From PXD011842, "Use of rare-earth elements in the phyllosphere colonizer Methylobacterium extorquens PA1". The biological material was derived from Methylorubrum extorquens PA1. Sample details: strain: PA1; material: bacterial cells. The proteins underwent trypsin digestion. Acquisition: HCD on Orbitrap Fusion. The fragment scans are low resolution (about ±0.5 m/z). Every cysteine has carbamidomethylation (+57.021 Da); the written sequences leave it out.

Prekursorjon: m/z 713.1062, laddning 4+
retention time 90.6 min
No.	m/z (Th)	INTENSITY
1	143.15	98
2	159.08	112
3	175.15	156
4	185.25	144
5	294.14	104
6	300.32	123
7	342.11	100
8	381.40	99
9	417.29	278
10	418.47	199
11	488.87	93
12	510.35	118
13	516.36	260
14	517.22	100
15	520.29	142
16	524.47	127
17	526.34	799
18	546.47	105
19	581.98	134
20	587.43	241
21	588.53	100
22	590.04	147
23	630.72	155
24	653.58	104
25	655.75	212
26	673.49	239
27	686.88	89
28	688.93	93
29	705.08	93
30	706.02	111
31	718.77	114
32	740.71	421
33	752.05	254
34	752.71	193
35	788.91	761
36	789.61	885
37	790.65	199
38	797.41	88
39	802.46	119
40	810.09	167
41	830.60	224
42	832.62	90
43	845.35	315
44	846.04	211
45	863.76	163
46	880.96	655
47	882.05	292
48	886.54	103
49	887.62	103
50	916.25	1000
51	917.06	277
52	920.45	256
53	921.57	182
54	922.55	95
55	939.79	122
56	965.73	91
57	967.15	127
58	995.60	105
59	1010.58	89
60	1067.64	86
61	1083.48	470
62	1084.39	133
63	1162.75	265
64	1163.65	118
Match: KFDLVDAMVAAADDRVSDEDVAVIER
Estimated probability: 0.90
Alternative assignments: n/a
Modifications: none | Precursor error: +1.5 ppm | Matched intensity: 34% | Bond coverage: 10 of 25 | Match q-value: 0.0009 | Species: Methylorubrum extorquens | Observed mass: 2848.396 Da
Fragment annotation: 175.15 (y_1) | 417.29 (y_3) | 510.35 (b_9²⁺) | 516.36 (y_4) | 517.22 (y_4 M+1) | 587.43 (y_5) | 588.53 (y_5 M+1) | 752.05 (y_13²⁺) | 789.61 (b_7) | 790.65 (b_7 M+1) | 810.09 (b_15²⁺) | 845.35 (y_15²⁺) | 916.25 (y_17²⁺) | 920.45 (b_8) | 921.57 (b_8 M+1) | 965.73 (y_18²⁺)